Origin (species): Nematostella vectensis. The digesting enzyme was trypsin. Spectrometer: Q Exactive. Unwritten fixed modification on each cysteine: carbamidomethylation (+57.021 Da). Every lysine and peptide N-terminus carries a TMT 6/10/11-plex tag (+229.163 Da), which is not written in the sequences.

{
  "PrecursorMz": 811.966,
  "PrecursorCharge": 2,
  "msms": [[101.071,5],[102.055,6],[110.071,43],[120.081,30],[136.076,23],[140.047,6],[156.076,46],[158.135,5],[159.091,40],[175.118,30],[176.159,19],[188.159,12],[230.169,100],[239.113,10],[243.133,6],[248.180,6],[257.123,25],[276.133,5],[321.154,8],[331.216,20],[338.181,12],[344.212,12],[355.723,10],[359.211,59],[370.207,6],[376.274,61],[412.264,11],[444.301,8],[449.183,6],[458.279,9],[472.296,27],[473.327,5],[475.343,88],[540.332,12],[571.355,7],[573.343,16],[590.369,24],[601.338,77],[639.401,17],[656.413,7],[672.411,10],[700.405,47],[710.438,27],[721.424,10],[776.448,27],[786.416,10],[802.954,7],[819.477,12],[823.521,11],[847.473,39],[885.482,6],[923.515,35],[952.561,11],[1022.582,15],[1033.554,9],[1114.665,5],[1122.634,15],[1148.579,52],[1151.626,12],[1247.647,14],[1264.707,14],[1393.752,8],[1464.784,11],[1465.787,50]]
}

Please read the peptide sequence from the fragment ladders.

With m/z 811.966 and charge 2+, the precursor has a neutral mass of 1621.917 Da.

Reading from the C-terminal end, the y series starts at water plus a proton (19.018):
y1 376.274: +357.256 = K(+229.16)
y2 475.343: +99.069 = V
y3 590.369: +115.026 = D
y4 776.448: +186.079 = W
y5 923.515: +147.067 = F
y6 1022.582: +99.067 = V
y7 1151.626: +129.044 = E
y8 1264.707: +113.081 = L/I
From the last y ion to the intact peptide (MH+): 358.22 = E with the terminal +229.16

Take a proton (1.007) as the start and read the b series from the N-terminus:
b1 359.211: +358.204 = E with the terminal +229.16
b2 472.296: +113.085 = L/I
b3 601.338: +129.042 = E
b4 700.405: +99.067 = V
b5 847.473: +147.068 = F
b6 1033.554: +186.081 = W
b7 1148.579: +115.025 = D
b8 1247.647: +99.068 = V
Step from the final b ion to the whole peptide (MH+ - H2O): 357.27 = K(+229.16)

The peptide comes out as ELEVFWDVK, calculated mass 1621.912 Da. The mass differences alone cannot distinguish L from I.

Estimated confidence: firm, 99%
Assigned peaks: 102.055 (imm E), 120.081 (imm F), 159.091 (imm W), 230.169 (intact tag), 243.133 (internal LE), 331.216 (a1), 359.211 (b1), 376.274 (y1), 444.301 (a2), 449.183 (internal FWD), 472.296 (b2), 475.343 (y2), 573.343 (a3), 590.369 (y3), 601.338 (b3), 672.411 (a4), 700.405 (b4), 776.448 (y4), 802.954 (prec-H2O++), 819.477 (a5), 847.473 (b5), 923.515 (y5), 1022.582 (y6), 1033.554 (b6), 1148.579 (b7), 1151.626 (y7), 1247.647 (b8), 1264.707 (y8)